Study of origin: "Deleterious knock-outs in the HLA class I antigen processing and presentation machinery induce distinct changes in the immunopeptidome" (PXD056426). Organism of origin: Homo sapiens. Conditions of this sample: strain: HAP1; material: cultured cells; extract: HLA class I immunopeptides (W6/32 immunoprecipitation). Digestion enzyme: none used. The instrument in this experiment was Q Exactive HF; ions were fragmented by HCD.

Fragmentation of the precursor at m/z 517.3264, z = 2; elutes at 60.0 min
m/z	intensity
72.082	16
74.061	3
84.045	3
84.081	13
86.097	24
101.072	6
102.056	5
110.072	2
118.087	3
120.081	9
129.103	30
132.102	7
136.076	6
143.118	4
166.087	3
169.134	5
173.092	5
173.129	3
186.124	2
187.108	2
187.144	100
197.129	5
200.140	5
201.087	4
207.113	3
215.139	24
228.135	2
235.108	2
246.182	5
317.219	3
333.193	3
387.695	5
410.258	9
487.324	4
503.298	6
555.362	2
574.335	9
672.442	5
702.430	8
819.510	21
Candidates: {"TIFGKGIAKV": "very high"}
Mods: none
Formula: C49H84N12O12
Calculated monoisotopic mass: 1032.6332 Da
Mass error: +4.9 ppm
Intensity explained: 68%
Backbone bonds with an ion: 6 of 9
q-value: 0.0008
Organism: Homo sapiens
Residues the ladder does not order: T1-I2, G4-K5, G6-I7
Matched peaks: [(72.082, "imm V"), (74.061, "a(1)"), (84.081, "imm K-NH3"), (86.097, "imm L/I"), (118.087, "y(1)"), (120.081, "imm F"), (186.124, "int. GK"), (187.144, "a(2)"), (197.129, "b(2)-H2O"), (200.140, "int. AK"), (215.139, "b(2)"), (246.182, "y(2)"), (317.219, "y(3)"), (333.193, "int. FGK"), (410.258, "y(8)^2"), (487.324, "y(5)"), (672.442, "y(7)"), (819.510, "y(8)")]